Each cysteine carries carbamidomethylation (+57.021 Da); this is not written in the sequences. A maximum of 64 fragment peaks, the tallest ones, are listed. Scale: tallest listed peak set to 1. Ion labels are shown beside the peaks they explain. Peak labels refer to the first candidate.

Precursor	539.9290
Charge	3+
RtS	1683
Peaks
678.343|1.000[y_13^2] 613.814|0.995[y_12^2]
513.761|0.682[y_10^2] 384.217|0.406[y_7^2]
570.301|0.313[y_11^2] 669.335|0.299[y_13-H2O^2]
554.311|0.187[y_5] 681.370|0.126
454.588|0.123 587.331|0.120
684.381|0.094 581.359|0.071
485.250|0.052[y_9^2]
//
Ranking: {"DFESLGSDGRPGPQR": "firm"}
Chemical formula: C67H104N22O25 | Calculated mass: 1616.7543 Da | Matched intensity: 88% | Bond coverage: 7 of 14 | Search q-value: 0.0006 | From protein: RNA-binding protein Y14 (Y14, F4I9J7) | Residues: 76-90 | Taxon: Arabidopsis thaliana | Precursor neutral mass: 1616.765 Da | Order not fixed by the main ion series: D1-F2, S7-D8, G9-R10, P11-R15

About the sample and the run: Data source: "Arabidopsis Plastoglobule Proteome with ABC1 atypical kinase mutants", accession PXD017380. In terms of species, the sample is from Arabidopsis thaliana. Sample conditions: strain: Col-0; time: 2.5 weeks growth; medium: soil, 16 hour photoperiod. The proteins were cleaved with trypsin. The instrument was Q Exactive.